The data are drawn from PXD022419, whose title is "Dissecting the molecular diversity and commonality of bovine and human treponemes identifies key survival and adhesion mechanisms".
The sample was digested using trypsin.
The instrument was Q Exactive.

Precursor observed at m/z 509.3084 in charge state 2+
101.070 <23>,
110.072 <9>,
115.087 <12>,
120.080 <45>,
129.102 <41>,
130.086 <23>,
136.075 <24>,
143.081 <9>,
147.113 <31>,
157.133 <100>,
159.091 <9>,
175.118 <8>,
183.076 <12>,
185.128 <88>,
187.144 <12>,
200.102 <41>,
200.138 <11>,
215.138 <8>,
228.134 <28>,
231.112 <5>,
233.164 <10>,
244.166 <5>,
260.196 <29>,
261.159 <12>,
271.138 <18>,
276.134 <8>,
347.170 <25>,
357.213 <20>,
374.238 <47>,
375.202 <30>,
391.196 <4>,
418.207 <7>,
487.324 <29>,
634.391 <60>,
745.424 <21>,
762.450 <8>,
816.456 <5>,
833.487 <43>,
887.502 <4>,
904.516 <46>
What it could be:
1) IAAQFLNLK, probability 0.99
Modified residues: none
Chemical formula: C48H80N12O12
Share of listed intensity explained: 90%
Observed mass: 1016.602 Da
Peak assignments: 157.133 is a2 | 185.128 is b2 | 634.391 is y5 | 374.238 is y3 | 904.516 is y8 | 120.080 is immonium F | 833.487 is y7 | 129.102 is y1-18 | 200.102 is internal-AQ | 147.113 is y1 | 375.202 is internal-FLN | 260.196 is y2 | 487.324 is y4 | 228.134 is internal-LN | 347.170 is internal-AQF | 130.086 is y1-17 | 101.070 is immonium Q | 745.424 is y6-17 | 357.213 is y3-17 | 271.138 is internal-AAQ | 115.087 is internal-AA-28 | 261.159 is internal-FL | 200.138 is internal-LN-28 | 233.164 is internal-FL-28 | 143.081 is internal-AA | 276.134 is internal-QF | 762.450 is y6 | 418.207 is internal-AAQF | 816.456 is y7-17 | 244.166 is y4^2 | 887.502 is y8-17